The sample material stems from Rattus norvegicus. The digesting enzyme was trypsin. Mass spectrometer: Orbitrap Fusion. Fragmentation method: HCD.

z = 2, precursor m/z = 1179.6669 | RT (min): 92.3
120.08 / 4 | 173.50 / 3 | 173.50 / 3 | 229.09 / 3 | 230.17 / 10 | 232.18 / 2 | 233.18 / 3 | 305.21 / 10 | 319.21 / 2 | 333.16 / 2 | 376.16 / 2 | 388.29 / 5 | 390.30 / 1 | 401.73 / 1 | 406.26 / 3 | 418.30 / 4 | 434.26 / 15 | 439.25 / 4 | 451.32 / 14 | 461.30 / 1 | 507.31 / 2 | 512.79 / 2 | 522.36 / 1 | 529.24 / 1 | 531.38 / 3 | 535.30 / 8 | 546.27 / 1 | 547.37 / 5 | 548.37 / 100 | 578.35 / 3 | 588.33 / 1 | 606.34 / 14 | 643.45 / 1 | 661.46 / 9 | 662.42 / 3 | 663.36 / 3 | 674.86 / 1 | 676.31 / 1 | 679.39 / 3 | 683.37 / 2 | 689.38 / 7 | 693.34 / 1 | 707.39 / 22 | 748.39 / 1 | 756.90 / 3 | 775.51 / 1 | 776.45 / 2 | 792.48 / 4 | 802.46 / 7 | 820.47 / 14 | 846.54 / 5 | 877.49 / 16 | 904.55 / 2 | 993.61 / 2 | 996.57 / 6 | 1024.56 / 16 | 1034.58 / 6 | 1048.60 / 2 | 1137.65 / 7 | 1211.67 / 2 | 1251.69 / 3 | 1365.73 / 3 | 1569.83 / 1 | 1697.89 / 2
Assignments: y1 at 451.32, y2 at 548.37, y3 at 661.46, y5 at 846.54, y6 at 993.61, b1 at 434.26, b2 at 535.30, b3 at 606.34, b4 at 707.39, b5 at 820.47, b6 at 877.49, b7 at 1024.56, b8 at 1137.65, b9 at 1251.69, b10 at 1365.73, b12 at 1569.83, b13 at 1697.89, y3-18 at 643.45, b3-18 at 588.33, b4-18 at 689.38, b5-18 at 802.46, a1 at 406.26, a2 at 507.31, a3 at 578.35, a4 at 679.39, a5 at 792.48, a7 at 996.57, int. NN at 229.09, int. FGQ at 333.16, int. NNF at 376.16, F immonium at 120.08, cleaved tag at 305.21
Top hit: [TMTpro]-ETATIGFINNFGQIPK[TMTpro] (confidence 99%)
Precursor neutral mass: 2357.319 Da; Residues the ladder does not order: none